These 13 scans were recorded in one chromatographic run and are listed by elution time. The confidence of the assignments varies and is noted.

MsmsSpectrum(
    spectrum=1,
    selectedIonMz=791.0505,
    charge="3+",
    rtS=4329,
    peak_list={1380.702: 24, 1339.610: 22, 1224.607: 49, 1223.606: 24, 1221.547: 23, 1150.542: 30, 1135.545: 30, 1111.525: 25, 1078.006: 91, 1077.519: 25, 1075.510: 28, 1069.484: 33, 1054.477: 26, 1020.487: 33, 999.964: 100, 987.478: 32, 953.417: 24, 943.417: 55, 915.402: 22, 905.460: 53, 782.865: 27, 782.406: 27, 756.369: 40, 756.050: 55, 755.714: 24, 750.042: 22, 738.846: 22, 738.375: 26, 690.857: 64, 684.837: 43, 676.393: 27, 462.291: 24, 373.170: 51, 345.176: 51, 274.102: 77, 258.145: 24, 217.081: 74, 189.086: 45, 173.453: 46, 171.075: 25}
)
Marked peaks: 462.291 is y4+; 676.393 is y6+ +VD; 905.460 is y8+ +NN[Deamidated]; 1020.487 is y9+ +D; 1221.547 is y11+ +SN; 943.417 is y16++; 999.964 is y17++ +I; 1078.006 is y19++ +GV; 217.081 is b2+ +SE; 274.102 is b3+ +G; 373.170 is b4+ +V; 987.478 is b9+; 1150.542 is b10+ +Y; 1069.484 is y19-NH3++; 189.086 is a2+; 345.176 is a4+
Peptide candidates:
1. SEGVITRDEYSNDNN[Deamidated]VDLTTK, 50%
2. SEGVITRDEYSNDN[Deamidated]NVDLTTK, 30%

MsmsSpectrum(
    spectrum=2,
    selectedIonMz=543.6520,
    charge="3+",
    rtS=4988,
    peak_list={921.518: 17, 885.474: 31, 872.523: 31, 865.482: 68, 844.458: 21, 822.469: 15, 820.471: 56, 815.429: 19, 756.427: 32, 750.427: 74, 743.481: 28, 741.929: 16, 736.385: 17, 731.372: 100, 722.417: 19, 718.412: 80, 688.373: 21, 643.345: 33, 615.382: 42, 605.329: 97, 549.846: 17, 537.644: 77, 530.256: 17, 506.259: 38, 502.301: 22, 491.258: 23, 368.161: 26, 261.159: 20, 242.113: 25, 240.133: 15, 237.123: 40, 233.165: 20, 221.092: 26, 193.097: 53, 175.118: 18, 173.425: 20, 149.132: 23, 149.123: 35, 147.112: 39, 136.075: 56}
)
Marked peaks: 147.112 is y1+ +K; 502.301 is y5+; 615.382 is y6+ +I; 743.481 is y7+ +K; 872.523 is y8+ +E; 549.846 is y10++ +LL; 750.427 is y14++; 530.256 is b5+; 643.345 is b6+ +L; 756.427 is b7+ +L; 885.474 is b8+ +E; 537.644 is p-NH3+++
Peptide candidates:
1. KGNTELLEKINGALK via the M+1 peak, 99%

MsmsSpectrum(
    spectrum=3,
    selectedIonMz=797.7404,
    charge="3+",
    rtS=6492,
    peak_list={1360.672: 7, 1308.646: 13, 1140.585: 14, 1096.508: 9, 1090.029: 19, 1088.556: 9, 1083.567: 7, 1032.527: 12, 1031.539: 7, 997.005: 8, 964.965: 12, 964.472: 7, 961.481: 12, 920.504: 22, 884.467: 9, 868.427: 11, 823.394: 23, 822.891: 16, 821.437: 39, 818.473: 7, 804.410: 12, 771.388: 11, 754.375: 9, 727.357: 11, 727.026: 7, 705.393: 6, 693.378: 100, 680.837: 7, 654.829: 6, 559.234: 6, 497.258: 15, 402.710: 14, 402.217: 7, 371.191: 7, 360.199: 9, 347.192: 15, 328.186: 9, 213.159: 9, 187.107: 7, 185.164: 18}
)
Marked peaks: 360.199 is y3+ +QGR; 497.258 is y4+ +H; 693.378 is y6+ +PV; 347.192 is y6++; 821.437 is y7+ +Q; 920.504 is y8+ +V; 1083.567 is y9+ +Y; 1140.585 is y10+ +G; 1360.672 is y12+ +GY; 680.837 is y12++; 754.375 is y13++ +F; 868.427 is y15++ +DI; 961.481 is y16++ +K[Carboxymethyl]; 997.005 is y17++ +A; 1032.527 is y18++ +A; 1090.029 is y19++ +D; 727.026 is y19+++; 213.159 is b2+ +LV; 328.186 is b3+ +D; 771.388 is b7+; 884.467 is b8+ +I; 1031.539 is b9+ +F; 1088.556 is b10+ +G; 1308.646 is b12+ +YG; 654.829 is b12++; 804.410 is y7-NH3+; 402.710 is y7-NH3++; 727.357 is b13-H2O++; 185.164 is a2+
Peptide candidates:
1. LVDAAK[Carboxymethyl]DIFGYGYVQPVHQGR, 75%

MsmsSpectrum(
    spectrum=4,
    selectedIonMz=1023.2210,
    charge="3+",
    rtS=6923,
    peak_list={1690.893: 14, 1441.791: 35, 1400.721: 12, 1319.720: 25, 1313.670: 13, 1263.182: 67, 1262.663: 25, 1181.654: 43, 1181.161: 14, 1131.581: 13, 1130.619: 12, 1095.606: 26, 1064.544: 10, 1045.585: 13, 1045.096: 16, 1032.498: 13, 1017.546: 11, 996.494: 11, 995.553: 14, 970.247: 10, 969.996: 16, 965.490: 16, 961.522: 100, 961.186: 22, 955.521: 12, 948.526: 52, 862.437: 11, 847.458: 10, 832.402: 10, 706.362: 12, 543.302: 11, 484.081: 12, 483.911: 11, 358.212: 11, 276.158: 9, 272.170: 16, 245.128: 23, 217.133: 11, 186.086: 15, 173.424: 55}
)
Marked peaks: 276.158 is y2+ +EK; 1690.893 is y15+; 1130.619 is y21++; 1181.161 is y22++ +T; 1262.663 is y23++ +Y; 186.086 is b2+ +GQ; 543.302 is b5+ +PFI; 706.362 is b6+ +Y; 1131.581 is b11-H2O+; 1181.654 is y22++ 13C
Peptide candidates:
1. GQPFIYTATVAVKPEVTLGEYKGLEVEK via the M+1 peak, 60%

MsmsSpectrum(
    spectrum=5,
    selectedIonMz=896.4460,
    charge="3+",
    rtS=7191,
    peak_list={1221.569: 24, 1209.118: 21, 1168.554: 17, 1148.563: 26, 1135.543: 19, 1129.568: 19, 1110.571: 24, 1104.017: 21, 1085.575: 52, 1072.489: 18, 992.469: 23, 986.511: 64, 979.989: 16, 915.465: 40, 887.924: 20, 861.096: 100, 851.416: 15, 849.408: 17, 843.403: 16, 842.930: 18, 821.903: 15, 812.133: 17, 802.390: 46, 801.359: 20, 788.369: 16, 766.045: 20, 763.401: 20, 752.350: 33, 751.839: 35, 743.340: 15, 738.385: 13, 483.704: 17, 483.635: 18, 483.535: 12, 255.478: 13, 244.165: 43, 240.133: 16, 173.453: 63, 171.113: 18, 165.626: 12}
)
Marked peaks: 244.165 is y2+ +PK; 802.390 is y7+; 915.465 is y8+ +I; 986.511 is y9+ +A; 1085.575 is y10+ +V; 763.401 is b6+; 751.839 is b13++; 801.359 is b14++ +V; 851.416 is y16-H2O++; 743.340 is b13-NH3++
Peptide candidates:
1. LAFRQM[Oxidation]FGAEGYDVVAINDLTDPK via the M+1 peak, 90%

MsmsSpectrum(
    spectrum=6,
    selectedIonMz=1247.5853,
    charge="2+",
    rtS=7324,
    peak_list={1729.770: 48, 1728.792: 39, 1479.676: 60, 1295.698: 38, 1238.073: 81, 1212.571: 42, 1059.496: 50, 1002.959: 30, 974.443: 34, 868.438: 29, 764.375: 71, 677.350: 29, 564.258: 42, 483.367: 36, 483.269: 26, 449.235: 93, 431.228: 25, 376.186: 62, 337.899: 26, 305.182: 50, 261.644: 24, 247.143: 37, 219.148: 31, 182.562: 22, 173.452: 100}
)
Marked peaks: 305.182 is y3+ +TGK; 449.235 is y5+ +GS; 564.258 is y6+ +D; 677.350 is y7+ +L; 764.375 is y8+ +S; 1212.571 is y12+; 247.143 is b2+ +VF; 376.186 is b3+ +E; 1728.792 is b15+; 431.228 is y5-H2O+; 219.148 is a2+; 1238.073 is p-NH3++
Peptide candidates:
1. VFELGGYTFHEGDYISLDGSTGK via the M+2 peak, 90%

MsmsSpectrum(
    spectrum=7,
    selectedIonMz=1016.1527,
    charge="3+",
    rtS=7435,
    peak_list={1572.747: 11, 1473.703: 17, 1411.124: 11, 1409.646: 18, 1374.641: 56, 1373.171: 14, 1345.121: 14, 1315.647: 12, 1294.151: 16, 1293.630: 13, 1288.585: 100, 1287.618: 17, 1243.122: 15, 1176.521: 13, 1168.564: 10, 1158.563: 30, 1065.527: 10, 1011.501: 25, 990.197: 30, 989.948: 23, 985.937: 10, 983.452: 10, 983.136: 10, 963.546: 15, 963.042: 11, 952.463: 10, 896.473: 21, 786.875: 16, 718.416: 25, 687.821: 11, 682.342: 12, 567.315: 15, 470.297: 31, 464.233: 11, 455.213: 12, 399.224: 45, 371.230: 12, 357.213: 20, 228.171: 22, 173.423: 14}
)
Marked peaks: 567.315 is y4+; 682.342 is y5+ +D; 896.473 is y7+ +TL; 1011.501 is y8+ +D; 1158.563 is y9+ +F; 1287.618 is y10+ +E; 1374.641 is y11+ +S; 687.821 is y11++; 1473.703 is y12+ +V; 1288.585 is y22++; 1345.121 is y23++ +L; 1409.646 is y24++ +E; 228.171 is b2+ +VK; 357.213 is b3+ +E; 470.297 is b4+ +L; 1168.564 is b10+; 1315.647 is b11+ +F; 1572.747 is b14+ +AGE; 786.875 is b14++; 371.230 is int KEL; 455.213 is int PELD
Peptide candidates:
1. VKELPELDDEFAGEVSEFDTLDEYKK via the M+1 peak, 99%

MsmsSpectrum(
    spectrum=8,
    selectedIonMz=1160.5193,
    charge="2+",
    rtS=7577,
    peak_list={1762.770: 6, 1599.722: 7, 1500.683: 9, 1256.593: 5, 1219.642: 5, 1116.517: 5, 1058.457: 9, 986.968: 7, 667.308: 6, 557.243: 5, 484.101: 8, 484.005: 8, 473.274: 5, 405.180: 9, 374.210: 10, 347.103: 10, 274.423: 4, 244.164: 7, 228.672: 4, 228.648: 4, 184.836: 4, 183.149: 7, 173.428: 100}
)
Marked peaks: 244.164 is y2+ +PK; 405.180 is y3+ +C[+58.0055]; 667.308 is y5+ +YV; 1058.457 is y8+ +NNY; 1256.593 is y10+ +VV; 1500.683 is y12+ +ED; 1599.722 is y13+ +V; 1762.770 is y14+ +Y; 986.968 is y16++ +PI; 347.103 is b3+ +C[+58.0055]GQ; 557.243 is b5+ +PI; 473.274 is int PIYV
Peptide candidates:
1. C[+58.0055]GQPIYVEDVVNNYYVC[+58.0055]PK via the M+1 peak, 90%

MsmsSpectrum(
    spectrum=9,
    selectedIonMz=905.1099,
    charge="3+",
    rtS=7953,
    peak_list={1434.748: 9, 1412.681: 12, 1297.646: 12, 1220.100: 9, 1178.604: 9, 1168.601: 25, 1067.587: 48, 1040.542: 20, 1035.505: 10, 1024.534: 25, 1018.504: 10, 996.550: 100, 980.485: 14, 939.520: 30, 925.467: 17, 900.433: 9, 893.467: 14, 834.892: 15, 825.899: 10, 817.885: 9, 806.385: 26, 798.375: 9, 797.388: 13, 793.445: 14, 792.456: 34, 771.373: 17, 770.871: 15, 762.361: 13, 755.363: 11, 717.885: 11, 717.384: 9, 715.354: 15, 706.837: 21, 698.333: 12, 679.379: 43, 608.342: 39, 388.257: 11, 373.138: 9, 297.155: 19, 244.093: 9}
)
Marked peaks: 388.257 is y4+; 608.342 is y6+ +GY; 679.379 is y7+ +A; 792.456 is y8+ +L; 939.520 is y9+ +F; 996.550 is y10+ +G; 1067.587 is y11+ +A; 1178.604 is y12-NH3+; 1297.646 is y24-H2O++; 980.485 is b9-H2O+; 244.093 is int DQ; 373.138 is int EDQ
Peptide candidates:
1. TNDNVMPILFQ[Deamidated]EDQAGFLAGYAAVK, 35%
2. TN[Deamidated]DNVMPILFQEDQAGFLAGYAAVK, 20%
3. TNDN[Deamidated]VMPILFQEDQAGFLAGYAAVK, 20%
4. TNDNVMPILFQEDQ[Deamidated]AGFLAGYAAVK, 15%

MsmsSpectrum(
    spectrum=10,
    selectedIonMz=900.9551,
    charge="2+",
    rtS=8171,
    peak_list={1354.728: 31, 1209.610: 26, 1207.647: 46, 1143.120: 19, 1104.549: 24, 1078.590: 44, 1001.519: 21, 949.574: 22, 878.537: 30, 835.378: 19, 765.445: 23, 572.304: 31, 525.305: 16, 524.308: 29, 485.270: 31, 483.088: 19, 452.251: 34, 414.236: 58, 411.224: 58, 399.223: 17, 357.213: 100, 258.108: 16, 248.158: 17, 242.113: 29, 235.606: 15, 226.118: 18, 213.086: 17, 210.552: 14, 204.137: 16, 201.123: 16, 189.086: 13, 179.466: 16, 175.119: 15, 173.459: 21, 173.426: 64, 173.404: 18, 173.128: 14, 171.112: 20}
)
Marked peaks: 248.158 is y2+ +TK; 411.224 is y3+ +Y; 524.308 is y4+ +I; 765.445 is y6+ +QL; 878.537 is y7+ +I; 949.574 is y8+ +A; 1207.647 is y10+ +EE; 1354.728 is y11+ +F; 189.086 is b2+ +TS; 242.113 is b3-H2O+; 258.108 is int AGE
Peptide candidates:
1. TSAGEFEEAIQLIYTK via the M+1 peak, 99%

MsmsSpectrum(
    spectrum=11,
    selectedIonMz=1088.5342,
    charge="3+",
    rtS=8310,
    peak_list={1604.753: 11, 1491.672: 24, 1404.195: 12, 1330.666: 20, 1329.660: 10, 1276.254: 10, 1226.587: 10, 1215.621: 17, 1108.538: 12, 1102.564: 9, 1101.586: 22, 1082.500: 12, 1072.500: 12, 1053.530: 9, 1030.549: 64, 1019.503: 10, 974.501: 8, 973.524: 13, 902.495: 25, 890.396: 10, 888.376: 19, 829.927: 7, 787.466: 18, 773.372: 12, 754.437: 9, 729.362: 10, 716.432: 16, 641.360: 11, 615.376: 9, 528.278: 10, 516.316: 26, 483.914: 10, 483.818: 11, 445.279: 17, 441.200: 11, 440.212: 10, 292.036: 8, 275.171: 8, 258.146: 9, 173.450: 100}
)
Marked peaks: 275.171 is y2+ +QK; 445.279 is y4+ +AV; 516.316 is y5+ +A; 615.376 is y6+ +V; 716.432 is y7+ +T; 787.466 is y8+ +A; 902.495 is y9+ +D; 973.524 is y10+ +A; 1030.549 is y11+ +G; 1101.586 is y12+ +A; 1215.621 is y13+ +N; 1330.666 is y14+ +D; 1491.672 is y15+ +C[+58.0055]; 1604.753 is y16+ +I; 1329.660 is y27++; 773.372 is b15++; 829.927 is b16++ +I; 258.146 is y2-NH3+; 440.212 is b4-H2O+; 441.200 is b4-NH3+; 888.376 is b8-NH3+; 1072.500 is b10-NH3+; 729.362 is b14-NH3++
Peptide candidates:
1. QSELFDNAIADKAAAIIC[+58.0055]DNAGADATVAAVQK via the M+1 peak, 90%

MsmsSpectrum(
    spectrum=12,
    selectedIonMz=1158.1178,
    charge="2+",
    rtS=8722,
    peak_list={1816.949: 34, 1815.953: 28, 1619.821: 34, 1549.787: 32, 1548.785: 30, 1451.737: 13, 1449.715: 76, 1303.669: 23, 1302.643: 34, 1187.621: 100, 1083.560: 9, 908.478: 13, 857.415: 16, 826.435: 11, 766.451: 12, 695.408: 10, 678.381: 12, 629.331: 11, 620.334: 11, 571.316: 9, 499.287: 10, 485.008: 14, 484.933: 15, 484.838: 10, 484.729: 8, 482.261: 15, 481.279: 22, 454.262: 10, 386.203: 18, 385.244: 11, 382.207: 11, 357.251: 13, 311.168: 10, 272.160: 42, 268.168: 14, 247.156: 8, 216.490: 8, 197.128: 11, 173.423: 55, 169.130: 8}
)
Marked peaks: 620.334 is y6+; 1187.621 is y11+; 1302.643 is y12+ +D; 1449.715 is y13+ +F; 1548.785 is y14+ +V; 1619.821 is y15+ +A; 1815.953 is y17+ +PV; 908.478 is y17++; 272.160 is b3+ +TGL; 385.244 is b4+ +I; 499.287 is b5+ +N; 695.408 is b7+ +PV; 766.451 is b8+ +A; 481.279 is b5-H2O+; 482.261 is b5-NH3+; 678.381 is b7-NH3+; 357.251 is a4+; 197.128 is int PV; 382.207 is int NPVA; 629.331 is int PVAVFD; 1549.787 is y14+ 13C; 1816.949 is y17+ 13C
Peptide candidates:
1. TGLINPVAVFDPVELEGTTVSR via the M+1 peak, 90%

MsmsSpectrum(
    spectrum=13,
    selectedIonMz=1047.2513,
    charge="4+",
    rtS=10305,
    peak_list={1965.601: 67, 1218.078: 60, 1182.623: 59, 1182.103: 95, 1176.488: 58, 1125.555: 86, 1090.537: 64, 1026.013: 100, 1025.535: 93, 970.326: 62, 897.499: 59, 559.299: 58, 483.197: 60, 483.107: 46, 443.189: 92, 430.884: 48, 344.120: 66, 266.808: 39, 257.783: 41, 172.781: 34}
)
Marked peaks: 1125.555 is y21++; 1182.103 is y22++ +I; 344.120 is b3+ +DNN; 443.189 is b4+ +V; 1176.488 is b11-H2O+
Peptide candidates:
1. DNNVPTFGYDANSDAVAAIAEGYGGTISQHADVQAYLTLR via the M+1 peak, 60%

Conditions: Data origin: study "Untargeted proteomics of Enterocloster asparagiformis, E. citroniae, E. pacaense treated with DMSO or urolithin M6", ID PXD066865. Study of urolithin metabolism by gut Enterocloster species. Cultures of E. asparagiformis, E. citroniae and E. pacaense were treated with urolithin M6 or DMSO vehicle, and untargeted proteomics was used to find proteins induced by the urolithin, leading to a 10-hydroxy urolithin dehydroxylase operon (uxd). Sample conditions: material: cell lysate; treatment: vehicle (DMSO); time: 4 h. Proteins were subjected to digestion with trypsin. Recorded on Orbitrap Fusion.